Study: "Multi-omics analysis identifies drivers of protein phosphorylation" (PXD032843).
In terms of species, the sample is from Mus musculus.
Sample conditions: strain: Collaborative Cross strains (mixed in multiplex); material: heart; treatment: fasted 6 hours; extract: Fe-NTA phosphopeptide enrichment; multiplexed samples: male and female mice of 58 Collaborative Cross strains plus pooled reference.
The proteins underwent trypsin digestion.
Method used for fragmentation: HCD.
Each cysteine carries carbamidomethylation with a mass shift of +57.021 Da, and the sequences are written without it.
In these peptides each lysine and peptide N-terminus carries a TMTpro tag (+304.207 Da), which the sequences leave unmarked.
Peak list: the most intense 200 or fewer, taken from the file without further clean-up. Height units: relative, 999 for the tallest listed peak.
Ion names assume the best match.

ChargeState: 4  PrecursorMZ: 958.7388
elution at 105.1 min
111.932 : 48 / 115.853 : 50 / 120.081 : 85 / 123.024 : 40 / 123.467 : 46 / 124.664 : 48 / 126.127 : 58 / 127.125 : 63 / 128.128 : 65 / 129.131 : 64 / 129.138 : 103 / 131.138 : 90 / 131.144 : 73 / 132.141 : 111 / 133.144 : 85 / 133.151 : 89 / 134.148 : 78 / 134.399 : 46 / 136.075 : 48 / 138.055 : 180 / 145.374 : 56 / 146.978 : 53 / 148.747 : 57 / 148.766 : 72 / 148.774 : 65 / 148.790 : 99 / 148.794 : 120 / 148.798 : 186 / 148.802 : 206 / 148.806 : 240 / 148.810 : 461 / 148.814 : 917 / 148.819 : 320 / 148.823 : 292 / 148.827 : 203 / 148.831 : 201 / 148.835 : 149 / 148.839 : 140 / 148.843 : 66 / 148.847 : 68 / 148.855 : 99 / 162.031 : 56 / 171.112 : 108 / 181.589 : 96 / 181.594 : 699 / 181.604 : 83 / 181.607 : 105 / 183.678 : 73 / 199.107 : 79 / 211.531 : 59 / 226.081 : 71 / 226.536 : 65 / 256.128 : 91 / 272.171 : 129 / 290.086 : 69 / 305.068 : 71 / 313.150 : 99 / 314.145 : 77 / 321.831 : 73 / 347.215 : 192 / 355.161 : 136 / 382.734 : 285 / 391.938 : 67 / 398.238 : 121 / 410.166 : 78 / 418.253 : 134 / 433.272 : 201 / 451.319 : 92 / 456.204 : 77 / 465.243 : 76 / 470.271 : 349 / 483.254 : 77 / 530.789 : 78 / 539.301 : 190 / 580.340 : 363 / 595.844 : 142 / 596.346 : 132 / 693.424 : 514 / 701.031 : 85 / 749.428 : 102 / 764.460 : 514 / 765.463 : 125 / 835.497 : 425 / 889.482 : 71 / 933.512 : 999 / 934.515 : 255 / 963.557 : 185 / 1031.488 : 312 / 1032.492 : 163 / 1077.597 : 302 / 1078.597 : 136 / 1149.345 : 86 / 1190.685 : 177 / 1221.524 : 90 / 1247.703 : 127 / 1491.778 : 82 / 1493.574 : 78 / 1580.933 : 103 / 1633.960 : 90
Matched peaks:
y2: 272.171
y4: 470.271
y9: 1031.488
b1: 433.272
b2: 580.340
b3: 693.424
b4: 764.460
b5: 835.497
b6: 963.557
b7: 1077.597
b8: 1190.685
b9: 1247.703
y7-H3PO4: 749.428
y9-H3PO4: 933.512
y15-H3PO4: 1491.778
internal PAS: 256.128
internal GPAS: 313.150
internal AQN: 314.145
immonium F: 120.081
reporter: 126.127
reporter: 127.125
reporter: 128.128
reporter: 129.131
reporter: 129.138
reporter: 131.138
reporter: 131.144
reporter: 132.141
reporter: 133.144
reporter: 133.151
reporter: 134.148
b4 13C: 765.463
y9-H3PO4 13C: 934.515
y9 13C: 1032.492
b7 13C: 1078.597
Call: QFIAAQNLGPASGLPTPTSSPSSSSLPSPLS(+79.97)PTPR [likely] or QFIAAQNLGPASGLPTPTSSPSSSSLPS(+79.97)PLSPTPR [long shot]
The doubt is over which residue is modified.
Protein: Palladin (Palld, Q9ET54)
Organism: Mus musculus
Neutral mass: 3830.926 Da